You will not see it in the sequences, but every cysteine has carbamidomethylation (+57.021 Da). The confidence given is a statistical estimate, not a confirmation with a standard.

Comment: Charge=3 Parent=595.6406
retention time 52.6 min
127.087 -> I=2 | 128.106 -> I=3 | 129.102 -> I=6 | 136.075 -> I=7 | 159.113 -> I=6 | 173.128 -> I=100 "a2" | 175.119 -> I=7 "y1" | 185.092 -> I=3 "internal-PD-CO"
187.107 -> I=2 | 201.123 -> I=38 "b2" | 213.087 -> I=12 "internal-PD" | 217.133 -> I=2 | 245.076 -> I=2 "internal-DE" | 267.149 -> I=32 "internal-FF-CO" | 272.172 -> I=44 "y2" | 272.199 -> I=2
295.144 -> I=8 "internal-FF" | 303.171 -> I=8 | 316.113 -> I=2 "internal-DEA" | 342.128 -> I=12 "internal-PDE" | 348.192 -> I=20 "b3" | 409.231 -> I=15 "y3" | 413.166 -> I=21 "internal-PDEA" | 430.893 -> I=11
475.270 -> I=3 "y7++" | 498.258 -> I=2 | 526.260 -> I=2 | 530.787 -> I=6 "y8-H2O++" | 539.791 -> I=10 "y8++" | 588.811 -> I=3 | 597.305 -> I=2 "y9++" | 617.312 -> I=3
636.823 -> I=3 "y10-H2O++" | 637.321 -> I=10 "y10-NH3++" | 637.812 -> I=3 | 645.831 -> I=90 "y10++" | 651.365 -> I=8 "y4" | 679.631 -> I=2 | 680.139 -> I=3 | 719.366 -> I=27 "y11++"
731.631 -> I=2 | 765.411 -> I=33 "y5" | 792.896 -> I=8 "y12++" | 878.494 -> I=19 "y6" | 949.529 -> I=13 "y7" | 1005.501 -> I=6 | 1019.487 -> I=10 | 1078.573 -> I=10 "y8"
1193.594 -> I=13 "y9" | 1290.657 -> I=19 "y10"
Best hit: SLFFPDEAINK(gg)HPR
Match probability: 0.99
Alternative assignments: none in contention
Monoisotopic mass: 1783.9006 Da | Precursor error: -0.3 ppm | Backbone bonds with an ion: 12 of 13 | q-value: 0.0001 | Source protein: Glutamate--cysteine ligase catalytic subunit (Gclc, P97494) | Species: Mus musculus | Precursor neutral mass: 1783.900 Da

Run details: The biological material was derived from Mus musculus. Conditions of this sample: material: macrophages; treatment: vehicle (PBS); extract: K-ε-GG ubiquitin remnant peptide enrichment. The peptides come from proteins digested with trypsin. Setup: Q Exactive, HCD.